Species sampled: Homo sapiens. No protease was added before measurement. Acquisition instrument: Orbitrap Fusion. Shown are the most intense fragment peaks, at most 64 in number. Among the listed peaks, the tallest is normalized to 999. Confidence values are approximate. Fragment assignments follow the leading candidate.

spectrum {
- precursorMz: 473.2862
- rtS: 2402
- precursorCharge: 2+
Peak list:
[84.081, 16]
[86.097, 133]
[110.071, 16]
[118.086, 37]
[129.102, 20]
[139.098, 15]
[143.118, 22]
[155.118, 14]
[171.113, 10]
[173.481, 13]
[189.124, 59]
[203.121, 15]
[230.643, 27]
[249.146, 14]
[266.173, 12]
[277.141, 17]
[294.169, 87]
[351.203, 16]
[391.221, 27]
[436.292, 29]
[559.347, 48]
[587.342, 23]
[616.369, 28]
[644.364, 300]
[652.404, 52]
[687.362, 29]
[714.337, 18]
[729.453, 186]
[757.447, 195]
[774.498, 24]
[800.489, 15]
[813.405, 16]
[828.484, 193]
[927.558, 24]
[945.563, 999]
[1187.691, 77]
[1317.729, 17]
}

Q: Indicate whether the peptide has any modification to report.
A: No, none.

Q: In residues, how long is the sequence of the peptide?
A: A total of 9 residues.

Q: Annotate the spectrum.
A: 86.097 -> immonium L/I, 110.071 -> immonium H, 118.086 -> y1, 171.113 -> y2-H2O, 189.124 -> y2, 266.173 -> a2, 277.141 -> b2-NH3, 294.169 -> b2, 351.203 -> internal PPVG, 391.221 -> b3, 559.347 -> a5, 587.342 -> b5, 616.369 -> a6, 644.364 -> b6, 652.404 -> y7, 729.453 -> a7, 757.447 -> b7, 800.489 -> a8, 828.484 -> b8, 945.563 -> p

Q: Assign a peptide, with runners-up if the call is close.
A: RHPPVGIAV - 99%

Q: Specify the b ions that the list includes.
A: b2, b3, b5, b6, b7 and b8.

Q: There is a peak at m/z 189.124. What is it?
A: For m/z 189.124, the assignment is y2: the last 2 residues (AV), charge 1+.

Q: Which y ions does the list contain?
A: y1, y2 and y7.

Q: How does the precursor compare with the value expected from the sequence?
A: Since the calculated m/z is 473.2851, the error works out to +2.4 ppm.